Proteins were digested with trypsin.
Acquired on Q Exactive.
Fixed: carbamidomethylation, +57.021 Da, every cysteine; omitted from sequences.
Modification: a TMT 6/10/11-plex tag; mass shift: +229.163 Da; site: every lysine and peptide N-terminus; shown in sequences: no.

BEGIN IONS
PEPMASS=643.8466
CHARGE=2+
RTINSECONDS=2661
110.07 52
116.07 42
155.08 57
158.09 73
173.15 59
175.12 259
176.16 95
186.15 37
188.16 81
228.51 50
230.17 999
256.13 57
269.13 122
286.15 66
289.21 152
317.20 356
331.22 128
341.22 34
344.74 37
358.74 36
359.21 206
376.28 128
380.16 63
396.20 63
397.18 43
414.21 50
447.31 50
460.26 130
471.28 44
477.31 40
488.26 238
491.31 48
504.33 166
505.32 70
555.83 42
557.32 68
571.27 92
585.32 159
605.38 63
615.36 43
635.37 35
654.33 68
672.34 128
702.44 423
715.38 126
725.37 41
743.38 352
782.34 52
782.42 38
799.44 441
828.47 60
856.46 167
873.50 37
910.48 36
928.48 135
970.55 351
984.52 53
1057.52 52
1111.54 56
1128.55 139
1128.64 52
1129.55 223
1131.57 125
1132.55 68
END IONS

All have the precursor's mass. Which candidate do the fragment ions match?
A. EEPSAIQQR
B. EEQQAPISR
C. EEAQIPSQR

The answer is A.

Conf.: firm, 99%
Assigned peaks: y1 175.12; y5 615.36; y7 799.44; y8 928.48; b1 359.21; b2 488.26; b4 672.34; b5 743.38; b6 856.46; b7 984.52; y1-NH3 158.09; y2-NH3 286.15; y3-NH3 414.21; y7-NH3 782.42; y8-H2O 910.48; b4-H2O 654.33; b5-H2O 725.37; a1 331.22; a2 460.26; a5 715.38; a6 828.47; int PSA 256.13; intact tag 230.17